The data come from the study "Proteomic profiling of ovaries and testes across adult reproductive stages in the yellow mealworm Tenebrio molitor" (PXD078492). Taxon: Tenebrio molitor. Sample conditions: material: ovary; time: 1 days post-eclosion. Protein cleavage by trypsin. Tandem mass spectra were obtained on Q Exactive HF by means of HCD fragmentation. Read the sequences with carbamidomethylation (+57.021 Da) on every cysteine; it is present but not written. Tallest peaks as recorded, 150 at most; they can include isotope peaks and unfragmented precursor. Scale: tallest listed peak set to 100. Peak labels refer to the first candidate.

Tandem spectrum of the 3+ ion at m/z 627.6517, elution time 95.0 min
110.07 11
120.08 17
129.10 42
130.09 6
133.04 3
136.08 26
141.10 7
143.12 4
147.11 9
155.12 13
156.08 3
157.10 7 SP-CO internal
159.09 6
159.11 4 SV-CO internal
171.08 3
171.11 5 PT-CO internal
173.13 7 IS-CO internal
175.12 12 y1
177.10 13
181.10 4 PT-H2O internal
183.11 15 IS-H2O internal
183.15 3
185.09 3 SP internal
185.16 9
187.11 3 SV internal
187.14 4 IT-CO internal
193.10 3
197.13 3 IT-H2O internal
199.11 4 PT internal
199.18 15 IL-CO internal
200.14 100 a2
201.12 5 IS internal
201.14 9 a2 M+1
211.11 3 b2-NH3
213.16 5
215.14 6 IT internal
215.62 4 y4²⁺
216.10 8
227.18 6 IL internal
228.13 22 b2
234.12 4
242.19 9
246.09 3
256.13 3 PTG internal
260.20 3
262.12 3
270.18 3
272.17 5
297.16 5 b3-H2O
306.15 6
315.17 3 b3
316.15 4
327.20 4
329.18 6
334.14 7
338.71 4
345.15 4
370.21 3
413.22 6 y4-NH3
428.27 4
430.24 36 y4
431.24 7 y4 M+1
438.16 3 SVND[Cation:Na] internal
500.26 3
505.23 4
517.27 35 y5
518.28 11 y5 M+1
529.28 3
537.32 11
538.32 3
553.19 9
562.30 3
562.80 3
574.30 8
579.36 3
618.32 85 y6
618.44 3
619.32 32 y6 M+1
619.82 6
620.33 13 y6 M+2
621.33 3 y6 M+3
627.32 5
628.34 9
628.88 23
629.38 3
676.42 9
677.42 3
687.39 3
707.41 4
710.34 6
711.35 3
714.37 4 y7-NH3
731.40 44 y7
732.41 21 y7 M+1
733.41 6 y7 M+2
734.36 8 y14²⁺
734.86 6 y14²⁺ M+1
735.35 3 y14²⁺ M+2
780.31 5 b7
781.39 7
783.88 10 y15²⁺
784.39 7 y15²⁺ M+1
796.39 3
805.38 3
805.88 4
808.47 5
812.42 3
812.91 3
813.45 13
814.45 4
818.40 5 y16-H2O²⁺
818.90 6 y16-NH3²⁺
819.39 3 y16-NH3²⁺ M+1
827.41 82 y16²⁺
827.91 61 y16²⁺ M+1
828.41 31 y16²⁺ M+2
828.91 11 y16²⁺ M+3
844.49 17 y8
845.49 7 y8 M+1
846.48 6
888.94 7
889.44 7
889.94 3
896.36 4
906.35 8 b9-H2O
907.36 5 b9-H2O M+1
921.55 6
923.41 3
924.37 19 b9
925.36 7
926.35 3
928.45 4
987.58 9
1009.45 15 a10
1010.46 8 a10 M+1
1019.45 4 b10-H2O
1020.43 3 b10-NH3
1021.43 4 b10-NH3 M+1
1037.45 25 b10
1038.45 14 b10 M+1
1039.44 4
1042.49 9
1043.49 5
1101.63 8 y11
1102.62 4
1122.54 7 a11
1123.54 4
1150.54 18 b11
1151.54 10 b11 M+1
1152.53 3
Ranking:
- NISVNDDGSILITSPTGR with a sodium ion in place of a proton (+21.982 Da) (unlocalised) [0.90]
Measured neutral mass: 1879.933 Da